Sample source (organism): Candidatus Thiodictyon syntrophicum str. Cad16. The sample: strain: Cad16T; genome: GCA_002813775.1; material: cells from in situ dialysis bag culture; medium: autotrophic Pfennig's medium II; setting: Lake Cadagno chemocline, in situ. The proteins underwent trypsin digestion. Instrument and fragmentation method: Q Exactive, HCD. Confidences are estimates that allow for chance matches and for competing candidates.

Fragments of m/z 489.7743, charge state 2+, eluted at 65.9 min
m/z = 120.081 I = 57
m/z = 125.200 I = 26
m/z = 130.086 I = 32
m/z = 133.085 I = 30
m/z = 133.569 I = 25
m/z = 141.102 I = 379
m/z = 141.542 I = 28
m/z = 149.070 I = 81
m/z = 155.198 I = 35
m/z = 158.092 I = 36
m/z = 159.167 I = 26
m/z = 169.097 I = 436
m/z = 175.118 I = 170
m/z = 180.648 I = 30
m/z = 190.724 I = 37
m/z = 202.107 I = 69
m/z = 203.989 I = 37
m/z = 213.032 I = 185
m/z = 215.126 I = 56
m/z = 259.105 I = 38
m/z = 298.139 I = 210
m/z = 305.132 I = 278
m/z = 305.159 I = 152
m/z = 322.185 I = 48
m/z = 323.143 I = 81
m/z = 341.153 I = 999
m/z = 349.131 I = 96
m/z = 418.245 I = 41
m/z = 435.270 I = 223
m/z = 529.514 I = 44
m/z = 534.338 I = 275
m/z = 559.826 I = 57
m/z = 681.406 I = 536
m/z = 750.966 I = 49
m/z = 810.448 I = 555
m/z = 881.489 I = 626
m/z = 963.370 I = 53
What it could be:
1. PAEFVIFR, probability 0.99
Modified residues: none
Theoretical neutral mass: 977.5335 Da
Mass error: +0.6 ppm
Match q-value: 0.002
Protein match: Phage tail protein (THSYN_15330, A0A2K8U9E4)
Location: 613-620
Species: Candidatus Thiodictyon
Stretches of unproven order: none
Fragment ions: y1 +R (175.118), y2 +F (322.185), y3 +I (435.270), y4 +V (534.338), y5 +F (681.406), y6 +E (810.448), y7 +A (881.489), b2 +PA (169.097), b3 +E (298.139), y1-NH3 (158.092), y2-NH3 (305.159), y3-NH3 (418.245), a2 (141.102), F immonium (120.081)